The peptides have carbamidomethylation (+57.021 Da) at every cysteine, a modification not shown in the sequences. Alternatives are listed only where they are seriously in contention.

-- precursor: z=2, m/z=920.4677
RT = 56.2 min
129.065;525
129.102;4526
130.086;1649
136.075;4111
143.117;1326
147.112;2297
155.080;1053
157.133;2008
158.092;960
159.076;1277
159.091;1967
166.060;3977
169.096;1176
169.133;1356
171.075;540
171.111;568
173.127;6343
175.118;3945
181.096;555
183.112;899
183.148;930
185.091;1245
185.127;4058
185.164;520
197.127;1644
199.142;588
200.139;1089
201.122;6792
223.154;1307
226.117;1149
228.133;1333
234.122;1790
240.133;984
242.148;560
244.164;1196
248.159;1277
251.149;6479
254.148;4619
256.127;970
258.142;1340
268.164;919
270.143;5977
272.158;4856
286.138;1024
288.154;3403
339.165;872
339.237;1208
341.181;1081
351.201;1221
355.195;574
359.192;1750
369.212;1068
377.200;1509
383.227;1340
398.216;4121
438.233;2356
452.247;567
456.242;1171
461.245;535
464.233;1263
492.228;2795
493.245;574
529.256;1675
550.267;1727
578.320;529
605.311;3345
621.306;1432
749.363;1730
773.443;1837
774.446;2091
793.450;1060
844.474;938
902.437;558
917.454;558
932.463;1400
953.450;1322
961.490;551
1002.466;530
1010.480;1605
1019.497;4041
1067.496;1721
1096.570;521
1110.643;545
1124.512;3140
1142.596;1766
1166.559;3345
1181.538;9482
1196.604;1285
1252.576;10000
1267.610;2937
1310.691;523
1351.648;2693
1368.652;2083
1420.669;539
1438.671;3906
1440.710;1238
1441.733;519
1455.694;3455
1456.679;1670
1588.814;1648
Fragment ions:
* 147.112 = y1 +K
* 248.159 = y2 +T
* 377.200 = y3 +E
* 492.228 = y4 +D
* 605.311 = y5 +L
* 932.463 = y8 +NNV
* 1019.497 = y9 +S
* 1166.559 = y10 +F
* 1267.610 = y11 +T
* 1368.652 = y12 +T
* 1455.694 = y13 +S
* 185.127 = b2 +LA
* 272.158 = b3 +S
* 129.102 = y1-H2O
* 130.086 = y1-NH3
* 359.192 = y3-H2O
* 1002.466 = y9-NH3
* 1438.671 = y13-NH3
* 254.148 = b3-H2O
* 157.133 = a2
* 244.164 = a3
* 270.143 = int. SLS-H2O
* 288.154 = int. SLS
Best match: LASLSTTFSNNVLDETK
Certainty: almost certain, 99%
PTMs: none | Formula: C79H130N20O30 | Precursor mass error: -2.9 ppm | Explained intensity: 33% | Bonds covered: 13 of 16 | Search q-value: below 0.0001 | Protein match: oligopeptidase A (PTTT1_LOCUS2344, A0A8J9RZ95) | Location: 174-190 | Taxon: Phaeodactylum tricornutum | Stretches of unproven order: L1-A2, N10-V12

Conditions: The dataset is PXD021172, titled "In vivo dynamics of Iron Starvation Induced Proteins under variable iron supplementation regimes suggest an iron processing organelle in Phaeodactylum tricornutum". This sample is of Phaeodactylum tricornutum origin. Experimental condition: material: cells. The peptides come from proteins digested with trypsin. The mass spectrometer was Q Exactive Plus.